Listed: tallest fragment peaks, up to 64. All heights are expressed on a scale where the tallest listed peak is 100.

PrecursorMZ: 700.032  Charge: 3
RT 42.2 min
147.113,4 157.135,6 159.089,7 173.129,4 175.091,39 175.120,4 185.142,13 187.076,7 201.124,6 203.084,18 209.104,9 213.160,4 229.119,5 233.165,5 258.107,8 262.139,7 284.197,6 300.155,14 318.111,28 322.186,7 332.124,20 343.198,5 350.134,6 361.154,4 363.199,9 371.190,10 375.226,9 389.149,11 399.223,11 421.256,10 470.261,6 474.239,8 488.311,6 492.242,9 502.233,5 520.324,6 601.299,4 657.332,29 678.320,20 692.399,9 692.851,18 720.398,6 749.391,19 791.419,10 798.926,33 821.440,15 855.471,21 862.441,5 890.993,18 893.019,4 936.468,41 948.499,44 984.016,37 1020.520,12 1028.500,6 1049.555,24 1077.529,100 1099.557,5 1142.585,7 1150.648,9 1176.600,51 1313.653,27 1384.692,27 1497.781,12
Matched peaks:
175.09  a2
175.12  y1
203.08  b2
209.10  int(AH)
213.16  int(LV)
258.11  int(ADA)
284.20  int(ALV)
300.16  int(DAL)
318.11  b3
322.19  int(IAH)
343.20  int(GTAL)
361.15  a4
363.20  y3
371.19  int(ADAL)
389.15  b4
399.22  int(DALV)
421.26  int(VIAH)
474.24  a5
492.24  y4
502.23  b5
601.30  b6
657.33  y12^2
678.32  y5
692.85  y13^2
749.39  y14^2
798.93  y15^2
855.47  y16^2
862.44  y7
890.99  y17^2
948.50  y18^2
984.02  y19^2
1020.52  y9
1077.53  y10
1176.60  y11
1313.65  y12
1384.69  y13
1497.78  y14
First choice: MADALVIAHVGGTALWESTR - 99%
Mods: none
Cleavages seen: 16 of 19
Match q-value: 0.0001
Residues the ladder does not order: G12-T13, A14-L15, S18-T19
Probable second peptide in the scan: DSFLDEGFILDK [z=2] - y1 147.11, y2 262.14, b3 350.13, y3 375.23, y4 488.31, y6 692.40, y7 821.44, y8 936.47, y9 1049.56

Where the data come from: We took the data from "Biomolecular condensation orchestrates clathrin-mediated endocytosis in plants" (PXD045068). Source species: Arabidopsis thaliana. The enzyme used for digestion was trypsin. Spectrometer: Q Exactive.